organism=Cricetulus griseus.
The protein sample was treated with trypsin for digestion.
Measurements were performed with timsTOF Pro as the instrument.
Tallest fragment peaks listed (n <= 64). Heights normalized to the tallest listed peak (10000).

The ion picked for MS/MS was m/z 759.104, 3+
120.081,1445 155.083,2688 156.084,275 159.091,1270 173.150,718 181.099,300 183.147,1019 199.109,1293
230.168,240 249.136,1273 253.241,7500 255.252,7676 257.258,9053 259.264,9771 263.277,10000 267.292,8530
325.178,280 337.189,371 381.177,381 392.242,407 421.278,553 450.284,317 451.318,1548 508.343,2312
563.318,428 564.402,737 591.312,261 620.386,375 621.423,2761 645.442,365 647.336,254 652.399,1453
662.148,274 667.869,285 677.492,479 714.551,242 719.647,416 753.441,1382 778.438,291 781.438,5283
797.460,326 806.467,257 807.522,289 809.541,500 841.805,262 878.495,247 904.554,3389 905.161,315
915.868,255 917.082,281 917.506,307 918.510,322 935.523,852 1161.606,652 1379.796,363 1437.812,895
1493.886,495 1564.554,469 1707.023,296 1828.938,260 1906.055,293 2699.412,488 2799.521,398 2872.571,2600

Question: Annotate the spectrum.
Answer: 451.318 is y1 +K(+304.21), 508.343 is y2 +G, 621.423 is y3 +L, 904.554 is y5 +PW, 392.242 is b1 +(+304.21)-S, 652.399 is b3 +LF, 781.438 is b4 +E, 878.495 is b5 +P, 935.523 is b6 +G, 1161.606 is b8 +PE, 1379.796 is y10-H2O, 917.506 is b6-H2O, 753.441 is a4, 381.177 is internal-EPGP, 591.312 is internal-PGPEPL, 120.081 is Imm-F, 159.091 is Imm-W, 918.510 is b6-H2O 13C

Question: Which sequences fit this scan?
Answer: (+304.21)-SLFEPGPEPLPWLGK(+304.21) (almost certain)

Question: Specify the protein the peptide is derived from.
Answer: Integrator complex subunit 14 (Ints14, G3HUX8), residues 351 to 365.